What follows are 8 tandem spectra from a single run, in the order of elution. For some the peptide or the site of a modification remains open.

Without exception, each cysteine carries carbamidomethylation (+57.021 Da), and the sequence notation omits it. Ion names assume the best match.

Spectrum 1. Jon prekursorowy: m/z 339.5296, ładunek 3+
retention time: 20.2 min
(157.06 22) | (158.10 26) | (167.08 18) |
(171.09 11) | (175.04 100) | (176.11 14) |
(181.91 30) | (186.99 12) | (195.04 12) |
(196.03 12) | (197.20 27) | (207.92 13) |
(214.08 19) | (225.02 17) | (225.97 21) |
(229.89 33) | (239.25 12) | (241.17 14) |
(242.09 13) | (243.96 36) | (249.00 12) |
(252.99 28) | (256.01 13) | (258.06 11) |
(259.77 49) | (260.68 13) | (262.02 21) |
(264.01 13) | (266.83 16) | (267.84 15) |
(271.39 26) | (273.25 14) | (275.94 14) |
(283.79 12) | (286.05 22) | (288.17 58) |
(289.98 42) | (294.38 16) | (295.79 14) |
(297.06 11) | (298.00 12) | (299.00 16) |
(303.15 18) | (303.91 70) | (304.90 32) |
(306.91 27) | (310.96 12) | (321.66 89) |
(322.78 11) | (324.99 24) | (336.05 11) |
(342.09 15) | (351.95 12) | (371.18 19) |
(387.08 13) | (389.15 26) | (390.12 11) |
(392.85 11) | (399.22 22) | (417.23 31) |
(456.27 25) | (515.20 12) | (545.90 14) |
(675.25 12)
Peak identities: -
Sequence: no reliable match

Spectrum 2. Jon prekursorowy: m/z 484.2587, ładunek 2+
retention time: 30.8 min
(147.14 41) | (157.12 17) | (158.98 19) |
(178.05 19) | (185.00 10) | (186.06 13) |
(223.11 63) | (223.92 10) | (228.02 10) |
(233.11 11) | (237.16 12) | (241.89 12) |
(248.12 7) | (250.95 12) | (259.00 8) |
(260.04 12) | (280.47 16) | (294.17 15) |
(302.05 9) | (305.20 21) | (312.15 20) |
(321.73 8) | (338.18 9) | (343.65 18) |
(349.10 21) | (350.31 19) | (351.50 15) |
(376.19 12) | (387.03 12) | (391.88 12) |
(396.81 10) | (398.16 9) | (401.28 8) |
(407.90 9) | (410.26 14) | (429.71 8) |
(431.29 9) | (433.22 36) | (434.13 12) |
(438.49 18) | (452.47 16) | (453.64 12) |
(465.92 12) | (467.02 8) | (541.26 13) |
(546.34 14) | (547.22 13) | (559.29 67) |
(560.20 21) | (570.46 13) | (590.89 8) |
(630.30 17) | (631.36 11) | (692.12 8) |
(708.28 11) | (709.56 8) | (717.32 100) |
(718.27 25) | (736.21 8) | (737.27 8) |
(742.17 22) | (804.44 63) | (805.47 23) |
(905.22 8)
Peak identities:
ion	m/z
y1	147.14
y2	248.12
y3	349.10
y5	559.29
y6	630.30
y7	717.32
y8	804.44
b2	250.95
b3	338.18
y5-H2O	541.26
b2-H2O	233.11
a2	223.11
y5 M+1	560.20
y7 M+1	718.27
y8 M+1	805.47
Sequence: YSSAPLTTK 0.95

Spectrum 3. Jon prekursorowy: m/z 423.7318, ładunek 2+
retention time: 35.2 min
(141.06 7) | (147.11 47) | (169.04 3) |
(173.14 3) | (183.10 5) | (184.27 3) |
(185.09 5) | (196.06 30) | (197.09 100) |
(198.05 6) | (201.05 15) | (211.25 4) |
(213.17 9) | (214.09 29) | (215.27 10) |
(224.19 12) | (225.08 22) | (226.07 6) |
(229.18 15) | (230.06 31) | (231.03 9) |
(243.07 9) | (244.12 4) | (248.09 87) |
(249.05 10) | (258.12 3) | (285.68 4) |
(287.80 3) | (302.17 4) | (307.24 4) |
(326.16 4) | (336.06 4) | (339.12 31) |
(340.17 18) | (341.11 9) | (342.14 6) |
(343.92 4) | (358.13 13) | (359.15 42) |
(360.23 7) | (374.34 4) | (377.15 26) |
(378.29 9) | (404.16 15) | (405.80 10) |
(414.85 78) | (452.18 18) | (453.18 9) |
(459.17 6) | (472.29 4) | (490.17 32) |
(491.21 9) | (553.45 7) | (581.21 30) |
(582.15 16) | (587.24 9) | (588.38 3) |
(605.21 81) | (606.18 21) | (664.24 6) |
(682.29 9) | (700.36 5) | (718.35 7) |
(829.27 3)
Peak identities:
ion	m/z
y1	147.11
y2	248.09
y3	377.15
y4	490.17
y5	605.21
y6	718.35
y2-H2O	230.06
y4-H2O	472.29
y5-H2O	587.24
b2-H2O	224.19
b2-NH3	225.08
b3-H2O	339.12
b4-H2O	452.18
b5-H2O	581.21
b6-H2O	682.29
a2	214.09
parent-H2O++	414.85
y3 M+1	378.29
y4 M+1	491.21
y5-H2O M+1	588.38
y5 M+1	606.18
Sequence: QLDLETK 0.99

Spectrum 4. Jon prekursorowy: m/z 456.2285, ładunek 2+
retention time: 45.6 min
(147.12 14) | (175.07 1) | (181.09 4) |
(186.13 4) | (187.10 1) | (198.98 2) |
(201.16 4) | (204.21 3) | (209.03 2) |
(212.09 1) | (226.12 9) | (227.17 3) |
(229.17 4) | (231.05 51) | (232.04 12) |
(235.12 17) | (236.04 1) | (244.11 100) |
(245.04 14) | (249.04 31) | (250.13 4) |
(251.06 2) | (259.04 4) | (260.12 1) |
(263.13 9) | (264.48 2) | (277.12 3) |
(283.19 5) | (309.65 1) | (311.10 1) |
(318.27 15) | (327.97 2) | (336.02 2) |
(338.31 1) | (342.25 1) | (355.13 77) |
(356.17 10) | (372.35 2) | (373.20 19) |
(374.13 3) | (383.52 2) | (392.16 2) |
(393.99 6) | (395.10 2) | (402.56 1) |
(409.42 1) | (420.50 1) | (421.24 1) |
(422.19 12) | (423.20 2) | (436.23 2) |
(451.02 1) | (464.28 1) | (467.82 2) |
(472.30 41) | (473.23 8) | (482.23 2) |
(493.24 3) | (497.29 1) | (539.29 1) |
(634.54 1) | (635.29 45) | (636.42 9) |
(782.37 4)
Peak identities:
ion	m/z
y1	147.12
y2	244.11
y3	373.20
y4	472.30
y5	635.29
y5++	318.27
y6	782.37
b2	277.12
y2-H2O	226.12
y3-H2O	355.13
b2-H2O	259.04
b3-H2O	422.19
a2	249.04
y3 M+1	374.13
b3-H2O M+1	423.20
y4 M+1	473.23
y5 M+1	636.42
Sequence: EFYVEPK 0.98

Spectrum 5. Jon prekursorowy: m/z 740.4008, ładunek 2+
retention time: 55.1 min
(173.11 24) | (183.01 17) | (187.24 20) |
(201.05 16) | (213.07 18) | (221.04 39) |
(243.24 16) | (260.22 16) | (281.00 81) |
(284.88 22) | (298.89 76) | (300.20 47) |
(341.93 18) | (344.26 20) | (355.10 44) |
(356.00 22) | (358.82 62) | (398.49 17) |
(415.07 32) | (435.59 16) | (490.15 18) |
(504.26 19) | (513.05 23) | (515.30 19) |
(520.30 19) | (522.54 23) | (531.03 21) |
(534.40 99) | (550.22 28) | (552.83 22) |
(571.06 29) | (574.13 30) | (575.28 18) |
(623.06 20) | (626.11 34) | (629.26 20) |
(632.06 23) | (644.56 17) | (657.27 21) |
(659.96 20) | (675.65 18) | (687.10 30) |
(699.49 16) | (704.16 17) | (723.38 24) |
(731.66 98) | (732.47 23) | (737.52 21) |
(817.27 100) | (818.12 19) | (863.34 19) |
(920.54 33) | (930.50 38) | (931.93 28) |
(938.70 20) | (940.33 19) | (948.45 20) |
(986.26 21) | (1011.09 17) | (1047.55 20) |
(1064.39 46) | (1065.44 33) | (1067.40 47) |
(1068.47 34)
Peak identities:
ion	m/z
y4	531.03
y7	817.27
y8	930.50
y9	1067.40
y9++	534.40
b3	300.20
b5	550.22
b10	1064.39
parent-H2O++	731.66
y7 M+1	818.12
b10 M+1	1065.44
y9 M+1	1068.47
Sequence: EGLIHISQADIQR 0.85; alternatively other 0.15

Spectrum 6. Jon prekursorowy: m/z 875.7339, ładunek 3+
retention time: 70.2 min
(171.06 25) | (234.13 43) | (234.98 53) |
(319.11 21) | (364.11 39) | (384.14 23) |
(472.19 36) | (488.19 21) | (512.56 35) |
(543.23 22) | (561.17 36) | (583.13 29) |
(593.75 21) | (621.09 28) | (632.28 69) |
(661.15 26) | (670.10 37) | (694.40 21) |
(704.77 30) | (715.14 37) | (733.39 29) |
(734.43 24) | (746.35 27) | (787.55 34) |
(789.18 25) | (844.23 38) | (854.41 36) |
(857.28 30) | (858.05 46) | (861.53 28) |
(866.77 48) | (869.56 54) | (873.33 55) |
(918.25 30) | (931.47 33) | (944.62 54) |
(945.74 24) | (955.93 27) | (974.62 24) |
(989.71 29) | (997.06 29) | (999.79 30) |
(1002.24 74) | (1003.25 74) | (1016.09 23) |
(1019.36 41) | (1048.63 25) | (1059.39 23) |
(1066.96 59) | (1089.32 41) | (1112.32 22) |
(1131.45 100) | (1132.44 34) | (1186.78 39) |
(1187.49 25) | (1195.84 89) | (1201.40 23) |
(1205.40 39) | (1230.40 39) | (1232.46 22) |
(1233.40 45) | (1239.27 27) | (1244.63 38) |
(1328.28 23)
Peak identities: -
Sequence: no reliable match

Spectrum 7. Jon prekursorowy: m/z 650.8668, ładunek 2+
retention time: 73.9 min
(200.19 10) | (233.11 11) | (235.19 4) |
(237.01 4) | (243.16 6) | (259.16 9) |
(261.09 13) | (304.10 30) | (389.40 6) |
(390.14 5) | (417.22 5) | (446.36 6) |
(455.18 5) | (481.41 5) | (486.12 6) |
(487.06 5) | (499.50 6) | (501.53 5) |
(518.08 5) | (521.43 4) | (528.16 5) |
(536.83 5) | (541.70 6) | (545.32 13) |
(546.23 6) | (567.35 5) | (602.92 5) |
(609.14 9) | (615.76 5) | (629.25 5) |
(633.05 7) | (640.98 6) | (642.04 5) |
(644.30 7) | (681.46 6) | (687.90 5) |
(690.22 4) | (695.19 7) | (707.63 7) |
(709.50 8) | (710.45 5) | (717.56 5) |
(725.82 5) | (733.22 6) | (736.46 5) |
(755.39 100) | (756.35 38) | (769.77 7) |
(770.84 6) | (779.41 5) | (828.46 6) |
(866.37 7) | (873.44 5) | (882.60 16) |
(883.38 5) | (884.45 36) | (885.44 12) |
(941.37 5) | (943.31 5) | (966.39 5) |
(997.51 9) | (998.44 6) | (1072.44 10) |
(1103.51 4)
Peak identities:
ion	m/z
y5	545.32
y7	755.39
y8	884.45
y9	997.51
b3	304.10
b4	417.22
y8-H2O	866.37
y8 M+1	885.44
y9 M+1	998.44
Sequence: GVFLEPIPSSVR 0.80; alternatively other 0.20

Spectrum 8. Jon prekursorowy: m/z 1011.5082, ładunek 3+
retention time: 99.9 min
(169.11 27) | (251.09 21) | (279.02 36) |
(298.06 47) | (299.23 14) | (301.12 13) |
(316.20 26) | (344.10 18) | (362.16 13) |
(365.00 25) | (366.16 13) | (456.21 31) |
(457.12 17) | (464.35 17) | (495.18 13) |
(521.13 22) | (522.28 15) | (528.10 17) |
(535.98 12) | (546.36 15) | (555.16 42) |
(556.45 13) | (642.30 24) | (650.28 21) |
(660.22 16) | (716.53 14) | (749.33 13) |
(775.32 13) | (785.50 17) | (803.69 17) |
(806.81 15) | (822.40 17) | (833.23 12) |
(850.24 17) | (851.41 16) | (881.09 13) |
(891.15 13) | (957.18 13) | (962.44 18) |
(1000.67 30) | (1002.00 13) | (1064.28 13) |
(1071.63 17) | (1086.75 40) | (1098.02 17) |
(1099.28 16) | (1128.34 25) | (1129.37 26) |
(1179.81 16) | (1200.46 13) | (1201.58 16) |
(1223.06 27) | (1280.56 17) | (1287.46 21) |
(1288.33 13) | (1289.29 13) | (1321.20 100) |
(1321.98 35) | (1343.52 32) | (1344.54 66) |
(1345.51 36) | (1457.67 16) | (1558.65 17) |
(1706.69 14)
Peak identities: -
Sequence: unknown

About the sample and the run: Sample from Filifactor alocis. Sample details: material: cells; medium: fastidious anaerobe agar; time: 3 days; extract: tryptic digest (PreOmics iST). The protein sample was treated with trypsin for digestion. Spectra were recorded on Orbitrap Fusion using HCD fragmentation. Fragments were measured at unit resolution, so match them within 0.5 m/z.